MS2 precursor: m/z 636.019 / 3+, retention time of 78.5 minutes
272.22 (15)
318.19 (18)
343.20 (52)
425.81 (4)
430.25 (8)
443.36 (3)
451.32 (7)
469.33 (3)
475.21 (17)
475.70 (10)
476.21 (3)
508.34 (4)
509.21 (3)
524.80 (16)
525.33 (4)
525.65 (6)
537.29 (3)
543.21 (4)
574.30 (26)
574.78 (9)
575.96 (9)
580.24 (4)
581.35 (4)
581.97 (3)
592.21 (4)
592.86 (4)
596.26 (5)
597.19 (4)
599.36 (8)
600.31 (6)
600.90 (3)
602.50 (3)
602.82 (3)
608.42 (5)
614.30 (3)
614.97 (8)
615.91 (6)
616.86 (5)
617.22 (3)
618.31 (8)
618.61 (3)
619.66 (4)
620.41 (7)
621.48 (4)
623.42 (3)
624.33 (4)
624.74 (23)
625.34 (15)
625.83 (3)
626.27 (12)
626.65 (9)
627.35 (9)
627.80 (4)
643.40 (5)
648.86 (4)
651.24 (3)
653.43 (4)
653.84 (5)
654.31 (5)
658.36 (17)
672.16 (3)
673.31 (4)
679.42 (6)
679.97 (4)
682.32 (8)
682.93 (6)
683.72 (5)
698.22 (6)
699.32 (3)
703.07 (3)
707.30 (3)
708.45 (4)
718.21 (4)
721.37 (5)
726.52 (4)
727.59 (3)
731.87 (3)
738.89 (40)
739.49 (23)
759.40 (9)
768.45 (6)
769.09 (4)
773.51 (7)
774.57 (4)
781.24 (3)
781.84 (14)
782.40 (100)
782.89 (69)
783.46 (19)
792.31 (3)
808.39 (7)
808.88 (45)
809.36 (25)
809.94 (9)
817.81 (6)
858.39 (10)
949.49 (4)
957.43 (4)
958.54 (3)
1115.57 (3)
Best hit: (+304.21)-AM(+15.99)GAAQVVVTDLSAPR
Match probability: 0.90
Alternatives: none found
PTMs: a TMTpro tag on the N-terminus and oxidation on M2 | Explained intensity: 40% | Bond coverage: 9 of 15 | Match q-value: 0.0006 | Protein's organism: Macaca mulatta | Neutral mass: 1905.035 Da
Labelled peaks: 272.22 is y2; 343.20 is y3; 430.25 is y4; 658.36 is y6; 759.40 is y7; 858.39 is y8; 580.24 is b3; 949.49 is b7; 524.80 is b8 2+; 574.30 is b9 2+; 624.74 is b10 2+; 682.32 is b11 2+; 738.89 is b12 2+; 782.40 is b13 2+; 808.88 is b14-H2O 2+

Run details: Sample origin: Macaca mulatta. The proteins were cleaved with trypsin. Spectra were acquired on Orbitrap Fusion. MS2 resolution: low (0.5 m/z tolerance).